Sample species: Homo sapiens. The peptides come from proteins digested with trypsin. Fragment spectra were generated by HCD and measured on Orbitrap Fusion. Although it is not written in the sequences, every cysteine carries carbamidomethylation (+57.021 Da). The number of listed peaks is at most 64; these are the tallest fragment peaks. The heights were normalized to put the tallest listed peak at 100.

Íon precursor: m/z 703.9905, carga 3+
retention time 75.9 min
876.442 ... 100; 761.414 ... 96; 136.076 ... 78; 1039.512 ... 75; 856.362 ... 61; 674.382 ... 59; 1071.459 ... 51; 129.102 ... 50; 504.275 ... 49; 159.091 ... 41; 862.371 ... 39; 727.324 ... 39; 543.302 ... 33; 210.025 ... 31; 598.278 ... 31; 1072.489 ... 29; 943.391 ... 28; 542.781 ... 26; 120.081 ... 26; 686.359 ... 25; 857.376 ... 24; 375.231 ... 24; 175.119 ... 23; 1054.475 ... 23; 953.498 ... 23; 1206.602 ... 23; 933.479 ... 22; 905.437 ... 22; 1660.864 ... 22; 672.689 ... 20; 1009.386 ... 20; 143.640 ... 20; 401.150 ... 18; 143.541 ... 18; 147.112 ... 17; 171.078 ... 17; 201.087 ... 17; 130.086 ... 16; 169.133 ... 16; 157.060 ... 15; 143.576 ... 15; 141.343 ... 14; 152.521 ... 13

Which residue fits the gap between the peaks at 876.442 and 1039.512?
The interval measures 163.070 and matches tyrosine (Y), residue mass 163.063.

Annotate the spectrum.
136.076 [Imm-Y]; 175.119 [y1]; 201.087 [int(EA)]; 375.231 [y3]; 504.275 [y4]; 598.278 [b6]; 674.382 [y6]; 727.324 [b7]; 761.414 [y7]; 856.362 [b8]; 876.442 [y8]; 943.391 [b9]; 1039.512 [y9]; 1071.459 [b10]

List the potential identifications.
KGPDEAEESQYDSGIESLR (99%)

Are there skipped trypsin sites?
Uncut after K1; total 1.